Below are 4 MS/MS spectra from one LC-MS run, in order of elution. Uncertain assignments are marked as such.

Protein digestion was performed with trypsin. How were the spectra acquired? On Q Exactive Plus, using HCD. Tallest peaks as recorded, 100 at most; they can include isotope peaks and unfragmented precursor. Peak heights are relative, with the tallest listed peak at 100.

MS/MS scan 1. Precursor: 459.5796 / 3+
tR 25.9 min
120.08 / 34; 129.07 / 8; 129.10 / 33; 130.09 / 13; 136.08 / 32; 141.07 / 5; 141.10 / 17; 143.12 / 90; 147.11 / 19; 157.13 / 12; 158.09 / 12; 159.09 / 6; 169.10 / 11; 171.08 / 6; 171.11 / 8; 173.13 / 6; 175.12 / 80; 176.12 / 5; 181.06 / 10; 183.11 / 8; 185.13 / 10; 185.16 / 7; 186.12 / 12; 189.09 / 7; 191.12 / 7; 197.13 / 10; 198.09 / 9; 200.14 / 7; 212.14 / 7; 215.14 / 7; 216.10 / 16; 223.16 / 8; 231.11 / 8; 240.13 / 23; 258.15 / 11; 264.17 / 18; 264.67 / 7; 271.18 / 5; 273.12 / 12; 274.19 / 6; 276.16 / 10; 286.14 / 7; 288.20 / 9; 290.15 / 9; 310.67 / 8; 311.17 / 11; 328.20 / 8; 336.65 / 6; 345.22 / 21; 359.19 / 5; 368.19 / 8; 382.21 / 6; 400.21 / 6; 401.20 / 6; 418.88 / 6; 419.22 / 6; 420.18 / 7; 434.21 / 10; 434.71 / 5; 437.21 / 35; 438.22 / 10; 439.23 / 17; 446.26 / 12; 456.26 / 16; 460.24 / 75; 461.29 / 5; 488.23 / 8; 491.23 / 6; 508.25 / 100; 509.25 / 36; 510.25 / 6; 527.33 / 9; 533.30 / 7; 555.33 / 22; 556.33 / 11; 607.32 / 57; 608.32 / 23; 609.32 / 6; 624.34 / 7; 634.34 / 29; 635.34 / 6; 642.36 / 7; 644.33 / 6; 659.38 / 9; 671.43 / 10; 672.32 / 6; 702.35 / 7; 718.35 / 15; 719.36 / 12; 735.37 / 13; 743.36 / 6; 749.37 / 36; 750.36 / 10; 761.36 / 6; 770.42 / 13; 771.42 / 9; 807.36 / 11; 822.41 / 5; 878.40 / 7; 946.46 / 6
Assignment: [+57.0215]-AKAAGVSQVAFDR
Conf.: fair, 65%
Other contenders: AK[+57.0215]AAGVSQVAFDR (speculative, 5%)
The fragments leave the site open.
Annotated peaks under the best match: 175.12 -> y1 +R, 290.15 -> y2 +D, 437.21 -> y3 +F, 508.25 -> y4 +A, 607.32 -> y5 +V, 735.37 -> y6 +Q, 368.19 -> y6²⁺, 822.41 -> y7 +S, 129.07 -> b1 +[+57.0215]-A, 328.20 -> b3 +KA, 456.26 -> b5 +AG, 555.33 -> b6 +V, 642.36 -> b7 +S, 770.42 -> b8 +Q, 158.09 -> y1-NH3, 273.12 -> y2-NH3, 420.18 -> y3-NH3, 491.23 -> y4-NH3, 718.35 -> y6-NH3, 359.19 -> y6-H2O²⁺, 240.13 -> b2-NH3, 120.08 -> b2-H2O²⁺, 311.17 -> b3-NH3, 382.21 -> b4-NH3, 191.12 -> b4-H2O²⁺, 439.23 -> b5-NH3, 624.34 -> b7-H2O, 527.33 -> a6, 143.12 -> int(VA-CO), 171.11 -> int(VA), 198.09 -> int(SQ-H2O), 200.14 -> int(KA), 216.10 -> int(SQ), 271.18 -> int(KAA), 176.12 -> y1 M+1, 438.22 -> y3 M+1, 509.25 -> y4 M+1, 510.25 -> y4 M+2, 556.33 -> b6 M+1, 608.32 -> y5 M+1, 609.32 -> y5 M+2, 719.36 -> y6-NH3 M+1, 771.42 -> b8 M+1

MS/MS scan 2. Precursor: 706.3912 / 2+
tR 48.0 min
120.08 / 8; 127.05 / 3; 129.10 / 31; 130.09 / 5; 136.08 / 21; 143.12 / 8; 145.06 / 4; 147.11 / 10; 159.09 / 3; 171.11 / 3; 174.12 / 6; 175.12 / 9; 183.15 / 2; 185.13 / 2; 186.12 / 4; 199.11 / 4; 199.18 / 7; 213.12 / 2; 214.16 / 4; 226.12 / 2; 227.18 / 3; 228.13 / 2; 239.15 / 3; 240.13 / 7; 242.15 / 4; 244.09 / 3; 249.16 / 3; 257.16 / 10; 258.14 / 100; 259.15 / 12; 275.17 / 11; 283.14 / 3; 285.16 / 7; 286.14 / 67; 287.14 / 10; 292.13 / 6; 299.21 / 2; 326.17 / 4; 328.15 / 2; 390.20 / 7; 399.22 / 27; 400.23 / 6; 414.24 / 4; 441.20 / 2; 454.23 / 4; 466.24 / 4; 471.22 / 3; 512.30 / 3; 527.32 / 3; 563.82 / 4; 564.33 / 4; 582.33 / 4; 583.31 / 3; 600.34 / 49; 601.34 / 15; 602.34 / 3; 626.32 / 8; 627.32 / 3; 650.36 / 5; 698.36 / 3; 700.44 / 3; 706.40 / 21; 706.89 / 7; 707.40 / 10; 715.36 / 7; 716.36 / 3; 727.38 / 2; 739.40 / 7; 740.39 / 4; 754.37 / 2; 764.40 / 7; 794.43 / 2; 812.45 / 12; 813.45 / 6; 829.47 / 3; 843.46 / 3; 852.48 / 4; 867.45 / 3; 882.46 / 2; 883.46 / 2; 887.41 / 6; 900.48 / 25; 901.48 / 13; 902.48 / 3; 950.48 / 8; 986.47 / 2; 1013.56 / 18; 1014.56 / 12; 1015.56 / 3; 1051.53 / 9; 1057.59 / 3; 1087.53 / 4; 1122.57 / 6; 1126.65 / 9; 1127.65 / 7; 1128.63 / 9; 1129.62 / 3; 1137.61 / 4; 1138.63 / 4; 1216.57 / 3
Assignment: [+57.0215]-DLLLGKDPIDQK
Conf.: tentative, 40%
Other contenders: [+57.0215]-DLLLGKDPLDQK (tentative, 40%); D[+57.0215]LLLGKDPIDQK (speculative, 5%)
Annotated peaks under the best match: 147.11 -> y1 +K, 275.17 -> y2 +Q, 390.20 -> y3 +D, 600.34 -> y5 +PI, 715.36 -> y6 +D, 843.46 -> y7 +K, 900.48 -> y8 +G, 1013.56 -> y9 +L, 1126.65 -> y10 +L, 563.82 -> y10²⁺, 286.14 -> b2 +[+57.0215]-DL, 399.22 -> b3 +L, 812.45 -> b7, 1137.61 -> b10 +PID, 129.10 -> y1-H2O, 130.09 -> y1-NH3, 257.16 -> y2-H2O, 582.33 -> y5-H2O, 583.31 -> y5-NH3, 882.46 -> y8-H2O, 883.46 -> y8-NH3, 145.06 -> a1, 258.14 -> a2, 706.40 -> precursor²⁺, 143.12 -> int(LG-CO), 171.11 -> int(LG), 186.12 -> int(GK), 199.18 -> int(LL-CO), 227.18 -> int(LL), 244.09 -> int(DQ), 299.21 -> int(LGK), 326.17 -> int(DPI), 414.24 -> int(LGKD), 441.20 -> int(DPID), 454.23 -> int(PIDQ), 259.15 -> a2 M+1, 287.14 -> b2 M+1, 400.23 -> b3 M+1, 564.33 -> y10²⁺ M+1, 601.34 -> y5 M+1, 602.34 -> y5 M+2, 706.89 -> precursor²⁺ M+1, 716.36 -> y6 M+1, 813.45 -> b7 M+1, 901.48 -> y8 M+1, 902.48 -> y8 M+2, 1014.56 -> y9 M+1, 1015.56 -> y9 M+2, 1127.65 -> y10 M+1, 1138.63 -> b10 M+1

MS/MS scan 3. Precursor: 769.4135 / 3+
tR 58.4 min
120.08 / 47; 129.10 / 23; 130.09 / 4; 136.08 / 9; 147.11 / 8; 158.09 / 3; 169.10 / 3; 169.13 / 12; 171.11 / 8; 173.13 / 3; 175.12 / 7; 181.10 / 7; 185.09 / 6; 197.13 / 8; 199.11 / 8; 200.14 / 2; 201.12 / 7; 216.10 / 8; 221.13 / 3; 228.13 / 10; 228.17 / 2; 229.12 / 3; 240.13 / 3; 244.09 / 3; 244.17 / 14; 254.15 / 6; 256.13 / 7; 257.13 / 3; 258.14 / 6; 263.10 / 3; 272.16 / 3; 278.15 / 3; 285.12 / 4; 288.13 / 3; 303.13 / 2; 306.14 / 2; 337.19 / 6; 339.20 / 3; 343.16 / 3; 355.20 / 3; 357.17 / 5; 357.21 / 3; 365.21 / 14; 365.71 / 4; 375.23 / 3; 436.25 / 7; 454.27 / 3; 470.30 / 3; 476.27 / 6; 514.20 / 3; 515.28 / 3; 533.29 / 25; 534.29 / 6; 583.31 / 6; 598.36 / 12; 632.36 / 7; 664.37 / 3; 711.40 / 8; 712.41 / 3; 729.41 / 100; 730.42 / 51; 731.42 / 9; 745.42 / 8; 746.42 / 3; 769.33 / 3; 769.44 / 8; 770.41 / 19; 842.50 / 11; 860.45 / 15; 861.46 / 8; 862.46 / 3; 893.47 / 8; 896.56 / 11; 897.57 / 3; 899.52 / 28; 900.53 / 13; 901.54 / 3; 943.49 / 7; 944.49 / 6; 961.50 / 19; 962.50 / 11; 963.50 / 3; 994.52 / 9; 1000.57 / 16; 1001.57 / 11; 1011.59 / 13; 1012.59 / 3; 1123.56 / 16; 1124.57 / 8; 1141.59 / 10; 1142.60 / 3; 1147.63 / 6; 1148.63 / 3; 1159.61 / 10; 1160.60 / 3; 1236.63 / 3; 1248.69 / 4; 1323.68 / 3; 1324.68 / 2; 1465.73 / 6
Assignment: KIDIGAFDTPTFTGLPVGVVEK as its M+2 isotope
Conf.: good, 90%
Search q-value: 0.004
Order not fixed by the main ion series: K1-D3, G5-A6, P10-T11, F12-V19, V20-E21
Annotated peaks: 147.11 -> y1 +K, 375.23 -> y3 +VE, 357.21 -> b3 +KID, 470.30 -> b4 +I, 598.36 -> b6 +GA, 745.42 -> b7 +F, 860.45 -> b8 +D, 961.50 -> b9 +T, 1159.61 -> b11 +PT, 129.10 -> y1-H2O, 130.09 -> y1-NH3, 258.14 -> y2-H2O, 339.20 -> b3-H2O, 943.49 -> b9-H2O, 1141.59 -> b11-H2O, 254.15 -> int(PVG), 272.16 -> int(TGL), 288.13 -> int(FTG-H2O), 306.14 -> int(FTG), 120.08 -> Imm-F, 746.42 -> b7 M+1, 861.46 -> b8 M+1, 862.46 -> b8 M+2, 944.49 -> b9-H2O M+1, 1142.60 -> b11-H2O M+1, 1160.60 -> b11 M+1

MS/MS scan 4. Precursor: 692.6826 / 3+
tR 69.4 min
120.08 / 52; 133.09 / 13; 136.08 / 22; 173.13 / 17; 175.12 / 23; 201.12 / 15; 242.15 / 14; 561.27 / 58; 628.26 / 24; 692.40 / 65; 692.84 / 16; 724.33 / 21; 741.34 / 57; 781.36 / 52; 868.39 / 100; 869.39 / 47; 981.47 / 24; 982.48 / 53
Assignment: none found